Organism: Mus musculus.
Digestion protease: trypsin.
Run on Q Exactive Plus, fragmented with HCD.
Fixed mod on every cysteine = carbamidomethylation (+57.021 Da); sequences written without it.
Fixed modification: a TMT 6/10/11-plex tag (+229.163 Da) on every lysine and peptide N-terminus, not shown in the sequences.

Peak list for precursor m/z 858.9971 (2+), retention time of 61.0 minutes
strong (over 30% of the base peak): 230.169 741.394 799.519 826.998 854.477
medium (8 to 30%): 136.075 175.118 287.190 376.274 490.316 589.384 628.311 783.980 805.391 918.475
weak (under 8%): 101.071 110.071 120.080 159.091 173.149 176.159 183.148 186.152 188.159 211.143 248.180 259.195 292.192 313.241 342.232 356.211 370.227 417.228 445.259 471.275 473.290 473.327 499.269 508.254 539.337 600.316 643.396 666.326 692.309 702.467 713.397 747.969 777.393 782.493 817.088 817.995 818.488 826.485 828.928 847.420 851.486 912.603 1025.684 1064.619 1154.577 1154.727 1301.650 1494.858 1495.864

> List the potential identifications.
1. GM[+15.9949]EELIPLVNK, 0.99

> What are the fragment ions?
prec-CH4SO^2+ 826.998, intact tag 230.169, y5 799.519, b5-CH4SO 741.394, b6-CH4SO 854.477, y1 376.274, b4-CH4SO 628.311, y2 490.316, b5 805.391, y3 589.384, b6 918.475, b1 287.190, b4 692.309, y6 912.603, b3-CH4SO 499.269, a1 259.195, y7 1025.684, b8-CH4SO 1064.619, b2-CH4SO 370.227, y4 702.467, a5 777.393, y5-NH3 782.493, y2-NH3 473.290, y8 1154.727

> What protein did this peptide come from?
Dynamin-2 (Dnm2, P39054), residues 5 to 15.